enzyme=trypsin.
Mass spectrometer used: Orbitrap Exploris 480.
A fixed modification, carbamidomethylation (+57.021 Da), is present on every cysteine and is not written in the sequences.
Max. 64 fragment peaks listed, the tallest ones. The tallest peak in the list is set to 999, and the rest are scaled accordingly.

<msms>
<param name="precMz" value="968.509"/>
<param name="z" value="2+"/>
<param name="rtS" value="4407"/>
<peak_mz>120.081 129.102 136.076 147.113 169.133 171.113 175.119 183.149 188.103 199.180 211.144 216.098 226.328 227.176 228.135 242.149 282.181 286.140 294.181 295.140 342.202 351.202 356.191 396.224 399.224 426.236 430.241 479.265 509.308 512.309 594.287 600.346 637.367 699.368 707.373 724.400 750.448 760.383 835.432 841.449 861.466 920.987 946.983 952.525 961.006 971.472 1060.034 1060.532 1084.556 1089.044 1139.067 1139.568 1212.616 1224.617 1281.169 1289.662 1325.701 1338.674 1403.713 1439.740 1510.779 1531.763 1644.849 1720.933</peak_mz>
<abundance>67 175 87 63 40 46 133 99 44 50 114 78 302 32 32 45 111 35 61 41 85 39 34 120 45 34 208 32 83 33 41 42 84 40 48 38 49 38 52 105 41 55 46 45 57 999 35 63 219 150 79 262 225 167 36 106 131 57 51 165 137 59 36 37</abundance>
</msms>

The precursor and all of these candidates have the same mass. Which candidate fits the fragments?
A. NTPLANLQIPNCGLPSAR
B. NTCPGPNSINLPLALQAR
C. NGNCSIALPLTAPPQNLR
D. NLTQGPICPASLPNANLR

Option A, NTPLANLQIPNCGLPSAR.

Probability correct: 99%
Assignments: 171.113 [internal GL] | 175.119 [y1] | 183.149 [internal PL-CO] | 188.103 [a2] | 211.144 [internal PL] | 216.098 [b2] | 228.135 [internal NL] | 242.149 [internal LQ] | 282.181 [internal PLA] | 295.140 [b3-H2O] | 356.191 [internal NLQ] | 396.224 [internal PLAN] | 426.236 [b4] | 430.241 [y4] | 479.265 [b5-H2O] | 509.308 [internal PLANL] | 594.287 [b6-NH3] | 600.346 [y6] | 637.367 [internal PLANLQ] | 707.373 [b7-NH3] | 724.400 [b7] | 760.383 [y7] | 835.432 [b8-NH3] | 971.472 [y9] | 1084.556 [y10] | 1212.616 [y11] | 1325.701 [y12] | 1439.740 [y13] | 1510.779 [y14]